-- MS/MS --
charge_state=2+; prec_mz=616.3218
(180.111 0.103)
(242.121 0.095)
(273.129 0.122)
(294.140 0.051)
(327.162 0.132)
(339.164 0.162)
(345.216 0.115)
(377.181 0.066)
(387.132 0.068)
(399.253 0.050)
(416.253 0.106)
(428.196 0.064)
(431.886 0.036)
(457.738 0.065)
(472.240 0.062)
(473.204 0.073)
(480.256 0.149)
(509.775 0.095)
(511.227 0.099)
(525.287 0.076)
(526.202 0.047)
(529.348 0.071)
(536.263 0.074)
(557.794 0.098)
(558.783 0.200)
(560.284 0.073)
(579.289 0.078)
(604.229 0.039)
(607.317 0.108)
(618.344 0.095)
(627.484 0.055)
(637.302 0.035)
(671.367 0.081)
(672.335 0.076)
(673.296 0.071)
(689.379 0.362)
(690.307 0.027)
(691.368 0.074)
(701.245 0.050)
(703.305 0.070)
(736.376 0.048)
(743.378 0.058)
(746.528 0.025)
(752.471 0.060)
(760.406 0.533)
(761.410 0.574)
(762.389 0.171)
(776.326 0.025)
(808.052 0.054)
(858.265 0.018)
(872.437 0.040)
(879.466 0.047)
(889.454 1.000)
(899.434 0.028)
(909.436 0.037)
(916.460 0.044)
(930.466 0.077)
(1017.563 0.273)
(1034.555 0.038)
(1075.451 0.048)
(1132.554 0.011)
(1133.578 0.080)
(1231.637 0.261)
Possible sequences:
* VDKEAC(+57.02)LAGLR | 0.99
Mods: carbamidomethylation on C6; Elemental formula: C51H90N16O17S; Calculated monoisotopic mass: 1230.6391 Da; Mass error: -8.1 ppm; Share of listed intensity explained: 38%; Bonds covered: 5 of 10; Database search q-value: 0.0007; Protein: Geranylgeranyl transferase type-1 subunit beta (Pggt1b, Q8BUY9); Residues: 142-152; Neutral mass: 1230.629 Da
Peak identities: 472.24: b4; 529.35: y5; 557.79: y10-H2O++; 607.32: p-H2O++; 689.38: y6; 703.31: b6; 743.38: y7-NH3; 760.41: y7; 872.44: y8-NH3; 889.45: y8; 1017.56: y9

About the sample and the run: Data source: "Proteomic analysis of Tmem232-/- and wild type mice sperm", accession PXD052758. Derived from Mus musculus. Protease for the digest: trypsin. Instrument of acquisition: timsTOF Pro. These are deconvoluted peaks, so an ion of higher charge, the precursor included, can appear at its 1+ m/z.